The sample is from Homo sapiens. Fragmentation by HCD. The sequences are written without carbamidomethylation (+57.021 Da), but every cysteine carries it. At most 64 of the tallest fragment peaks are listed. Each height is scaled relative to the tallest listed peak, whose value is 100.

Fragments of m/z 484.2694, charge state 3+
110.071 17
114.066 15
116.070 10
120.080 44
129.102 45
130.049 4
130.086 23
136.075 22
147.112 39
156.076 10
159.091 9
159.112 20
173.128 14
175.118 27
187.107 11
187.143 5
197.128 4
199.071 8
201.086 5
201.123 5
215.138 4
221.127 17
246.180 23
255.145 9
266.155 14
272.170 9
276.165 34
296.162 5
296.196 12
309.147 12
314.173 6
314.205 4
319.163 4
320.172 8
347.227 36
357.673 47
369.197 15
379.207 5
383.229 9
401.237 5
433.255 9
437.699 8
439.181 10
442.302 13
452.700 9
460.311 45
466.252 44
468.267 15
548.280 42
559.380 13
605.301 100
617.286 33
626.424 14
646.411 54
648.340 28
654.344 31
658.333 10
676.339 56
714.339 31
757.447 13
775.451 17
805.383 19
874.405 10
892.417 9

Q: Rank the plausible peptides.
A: RYLDGAESVLTVK [firm]

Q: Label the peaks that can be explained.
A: 129.102 (y1-18); 130.086 (y1-17); 136.075 (immonium Y); 147.112 (y1); 159.112 (internal-SV-28); 173.128 (internal-TV-28); 187.107 (internal-SV); 187.143 (internal-LT-28); 197.128 (internal-LT-18); 201.086 (internal-AE); 201.123 (internal-TV); 215.138 (internal-LT); 246.180 (y2); 296.196 (internal-VLT-18); 314.205 (internal-VLT); 320.172 (b2); 347.227 (y3); 401.237 (internal-SVLT); 433.255 (b3); 442.302 (y4-18); 460.311 (y4); 548.280 (b4); 559.380 (y5); 605.301 (b5); 646.411 (y6); 648.340 (a6); 658.333 (b6-18); 676.339 (b6); 757.447 (y7-18); 775.451 (y7); 805.383 (b7); 874.405 (b8-18); 892.417 (b8)

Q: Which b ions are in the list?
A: b2, b3, b4, b5, b6, b7 and b8.